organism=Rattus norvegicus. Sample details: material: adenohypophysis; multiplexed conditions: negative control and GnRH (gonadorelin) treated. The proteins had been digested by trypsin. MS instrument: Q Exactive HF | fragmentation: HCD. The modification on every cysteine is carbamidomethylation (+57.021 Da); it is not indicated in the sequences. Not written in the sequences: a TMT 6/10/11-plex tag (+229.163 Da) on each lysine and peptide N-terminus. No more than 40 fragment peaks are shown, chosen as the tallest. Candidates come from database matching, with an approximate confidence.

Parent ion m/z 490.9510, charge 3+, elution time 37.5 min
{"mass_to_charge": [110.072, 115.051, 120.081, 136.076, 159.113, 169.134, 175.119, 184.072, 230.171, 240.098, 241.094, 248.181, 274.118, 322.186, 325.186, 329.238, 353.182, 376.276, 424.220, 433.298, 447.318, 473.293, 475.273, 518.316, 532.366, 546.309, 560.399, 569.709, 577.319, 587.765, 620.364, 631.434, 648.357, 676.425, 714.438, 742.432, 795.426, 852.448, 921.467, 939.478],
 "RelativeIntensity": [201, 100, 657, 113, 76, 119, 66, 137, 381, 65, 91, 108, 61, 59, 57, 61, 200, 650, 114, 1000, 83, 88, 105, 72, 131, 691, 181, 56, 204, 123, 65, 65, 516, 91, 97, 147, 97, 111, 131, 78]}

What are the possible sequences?
1) PSYAFGSVGK, probability 0.99

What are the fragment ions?
y2+ at 433.298, immonium F at 120.081, y1+ at 376.276, b4+ at 648.357, cleaved tag at 230.171, b3+ at 577.319, y3+ at 532.366, b7-H2O+ at 921.467, immonium Y at 136.076, b6+ at 852.448, b5+ at 795.426, y5+ at 676.425, b7+ at 939.478, a4+ at 620.364